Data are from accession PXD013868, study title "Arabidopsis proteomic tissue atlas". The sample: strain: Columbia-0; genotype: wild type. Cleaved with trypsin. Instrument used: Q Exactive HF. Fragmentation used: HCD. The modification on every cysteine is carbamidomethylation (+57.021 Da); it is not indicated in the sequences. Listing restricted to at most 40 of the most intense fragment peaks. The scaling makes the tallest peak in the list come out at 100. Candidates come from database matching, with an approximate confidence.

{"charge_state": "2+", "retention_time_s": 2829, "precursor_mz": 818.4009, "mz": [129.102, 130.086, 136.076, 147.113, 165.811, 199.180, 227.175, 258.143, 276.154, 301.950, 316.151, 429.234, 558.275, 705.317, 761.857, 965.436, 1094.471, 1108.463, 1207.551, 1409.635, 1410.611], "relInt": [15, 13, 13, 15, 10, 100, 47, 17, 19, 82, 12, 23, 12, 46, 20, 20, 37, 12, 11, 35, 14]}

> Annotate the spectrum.
147.113 y1+ +K, 276.154 y2+ +E, 965.436 y8+, 1094.471 y9+ +E, 1207.551 y10+ +L, 1409.635 y12+ +SD, 705.317 y12++, 761.857 y13++ +L, 227.175 b2+ +LL, 429.234 b4+ +SD, 129.102 y1-H2O+, 130.086 y1-NH3+, 258.143 y2-H2O+, 199.180 a2+, 316.151 LSD internal

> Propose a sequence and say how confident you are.
LLSDLESSKEEEEK (very high)

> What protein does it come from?
WEB family protein At5g16730, chloroplastic (At5g16730, Q9LFE4), residues 448 to 461 (other genes whose proteins hold it: 2).

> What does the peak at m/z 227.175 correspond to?
The ion at m/z 227.175 is b2+, corresponding to the first 2 residues (LL), charge 1+.

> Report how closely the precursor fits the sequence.
With a calculated m/z of 818.4016, the error comes to -0.9 ppm.